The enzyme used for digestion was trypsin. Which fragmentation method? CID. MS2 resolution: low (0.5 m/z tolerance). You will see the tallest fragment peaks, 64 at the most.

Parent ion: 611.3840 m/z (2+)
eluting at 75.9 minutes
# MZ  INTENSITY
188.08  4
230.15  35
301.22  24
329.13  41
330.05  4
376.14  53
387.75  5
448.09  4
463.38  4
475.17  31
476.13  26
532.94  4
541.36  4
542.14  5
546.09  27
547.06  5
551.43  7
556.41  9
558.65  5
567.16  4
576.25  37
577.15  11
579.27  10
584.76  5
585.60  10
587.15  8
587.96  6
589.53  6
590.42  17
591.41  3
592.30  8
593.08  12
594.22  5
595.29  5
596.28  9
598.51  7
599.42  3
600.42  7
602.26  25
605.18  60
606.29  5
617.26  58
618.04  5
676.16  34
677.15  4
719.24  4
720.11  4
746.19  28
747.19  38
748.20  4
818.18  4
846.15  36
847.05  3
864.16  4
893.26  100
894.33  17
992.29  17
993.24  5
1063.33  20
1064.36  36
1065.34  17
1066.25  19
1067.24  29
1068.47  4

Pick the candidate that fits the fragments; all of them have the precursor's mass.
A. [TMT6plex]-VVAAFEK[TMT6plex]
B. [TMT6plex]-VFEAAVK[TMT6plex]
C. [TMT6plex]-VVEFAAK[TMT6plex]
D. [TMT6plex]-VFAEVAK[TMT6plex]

Option B: [TMT6plex]-VFEAAVK[TMT6plex]. Count of matched b and y ions: 4 for A, 12 for B, 4 for C and 9 for D.

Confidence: 99%
Peak labels: {"329.13": "b1", "376.14": "y1", "448.09": "a2", "475.17": "y2", "476.13": "b2", "546.09": "y3", "547.06": "y3 iso1", "587.15": "b3-H2O", "602.26": "prec-H2O^2", "605.18": "b3", "606.29": "b3 iso1", "617.26": "y4", "676.16": "b4", "677.15": "b4 iso1", "719.24": "a5", "746.19": "y5", "747.19": "b5", "748.20": "b5 iso1", "893.26": "y6", "894.33": "y6 iso1"}